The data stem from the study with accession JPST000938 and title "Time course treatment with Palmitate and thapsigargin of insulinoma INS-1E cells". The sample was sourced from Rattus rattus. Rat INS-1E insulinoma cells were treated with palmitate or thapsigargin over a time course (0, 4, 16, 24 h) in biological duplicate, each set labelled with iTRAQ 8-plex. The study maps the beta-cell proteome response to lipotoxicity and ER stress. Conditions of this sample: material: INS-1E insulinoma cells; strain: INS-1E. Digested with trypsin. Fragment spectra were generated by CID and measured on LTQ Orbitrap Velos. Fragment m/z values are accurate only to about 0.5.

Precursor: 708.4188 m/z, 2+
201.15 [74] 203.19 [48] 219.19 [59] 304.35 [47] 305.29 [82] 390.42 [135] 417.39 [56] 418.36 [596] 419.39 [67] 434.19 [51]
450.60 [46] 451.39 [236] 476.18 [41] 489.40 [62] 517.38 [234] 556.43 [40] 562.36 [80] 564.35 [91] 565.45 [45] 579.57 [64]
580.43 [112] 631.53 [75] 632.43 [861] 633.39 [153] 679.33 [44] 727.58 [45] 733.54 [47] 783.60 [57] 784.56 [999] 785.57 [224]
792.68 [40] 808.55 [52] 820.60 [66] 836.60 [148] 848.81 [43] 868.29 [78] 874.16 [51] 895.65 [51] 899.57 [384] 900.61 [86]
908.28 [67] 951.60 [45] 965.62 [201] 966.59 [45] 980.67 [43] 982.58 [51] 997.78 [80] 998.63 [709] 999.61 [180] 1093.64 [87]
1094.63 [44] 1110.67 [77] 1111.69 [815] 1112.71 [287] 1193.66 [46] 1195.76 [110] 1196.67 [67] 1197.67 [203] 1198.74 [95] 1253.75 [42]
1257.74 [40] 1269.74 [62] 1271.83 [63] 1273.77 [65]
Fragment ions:
451.39: y1 +K(itraq8)
580.43: y2 +E
727.58: y3 +F
784.56: y4 +G
899.57: y5 +D
998.63: y6 +V
418.36: b1 +(itraq8)-I
517.38: b2 +V
632.43: b3 +D
836.60: b5 +GF
965.62: b6 +E
562.36: y2-18
980.67: y6-18
390.42: a1
489.40: a2
808.55: a5
419.39: b1+i
633.39: b3+i
785.57: y4+i
900.61: y5+i
966.59: b6+i
999.61: y6+i
Interpretation: (itraq8)-IVDGFEK(itraq8) [very high]
Modifications: an iTRAQ 8-plex tag on the N-terminus and an iTRAQ 8-plex tag on K7
Chemical formula: C51[13C]14H106N14[15N]2O18
Calculated mass: 1414.8281 Da
Precursor mass error: -3.6 ppm
Matched intensity: 61%
Bonds covered: 6 of 6
Source protein: Transforming, acidic coiled-coil containing protein 3 (Tacc3, A0A8I5Y652)
Residues whose order the peaks leave open: none